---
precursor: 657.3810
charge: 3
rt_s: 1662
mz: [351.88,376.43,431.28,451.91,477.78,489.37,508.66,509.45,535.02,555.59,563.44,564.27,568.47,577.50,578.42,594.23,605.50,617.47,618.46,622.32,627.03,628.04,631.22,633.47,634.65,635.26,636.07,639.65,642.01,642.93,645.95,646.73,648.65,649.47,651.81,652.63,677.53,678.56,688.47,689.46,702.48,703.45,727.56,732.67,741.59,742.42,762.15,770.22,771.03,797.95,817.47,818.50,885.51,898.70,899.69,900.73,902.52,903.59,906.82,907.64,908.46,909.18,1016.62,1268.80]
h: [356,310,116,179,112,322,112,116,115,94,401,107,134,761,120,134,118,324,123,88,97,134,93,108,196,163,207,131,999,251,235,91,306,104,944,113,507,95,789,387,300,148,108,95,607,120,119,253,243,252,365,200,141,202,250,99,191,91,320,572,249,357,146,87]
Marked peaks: {"y1 +K(tmt)": 376.43, "y2 +L": 489.37, "y3 +Q": 617.47, "y4 +A": 688.47, "y5 +E": 817.47, "y6++ +H": 477.78, "y7++ +N": 535.02, "y9 +AE": 1268.80, "b2 +(tmt)-K(tmt)D": 702.48, "b2++": 351.88, "b4 +AE": 902.52, "b5 +N": 1016.62, "b6++ +H": 577.50, "b7++ +E": 642.01, "b8++ +A": 677.53, "b9++ +Q": 741.59, "b10++ +L": 797.95, "b4-NH3": 885.51, "b6-H2O++": 568.47, "b4++ or b8+++": 451.91, "y3 isotope": 618.46, "y4 isotope": 689.46, "b2 isotope": 703.45, "y5 isotope": 818.50, "b4 isotope": 903.59}
Rank 1: (tmt)-K(tmt)DAENHEAQLK(tmt) [0.99]
Theoretical neutral mass: 1969.1201 Da; Error: +0.5 ppm; From protein: Nuclear migration protein nudC (NUDC, Q9Y266); Position in protein: 123-133; Taxon: Homo sapiens; Order not fixed by the main ion series: K1-D2, A3-E4

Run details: Taxon: Homo sapiens. Sample details: material: GFP-trap pulldown from cultured cells; treatment: GFP-trap pull-down; method: TMT 10plex, high-pH fractionated, SPS-MS3, Proteome Discoverer result file. Protease for the digest: trypsin. Fragment ions were generated by CID. Fragment m/z values are accurate only to about 0.5.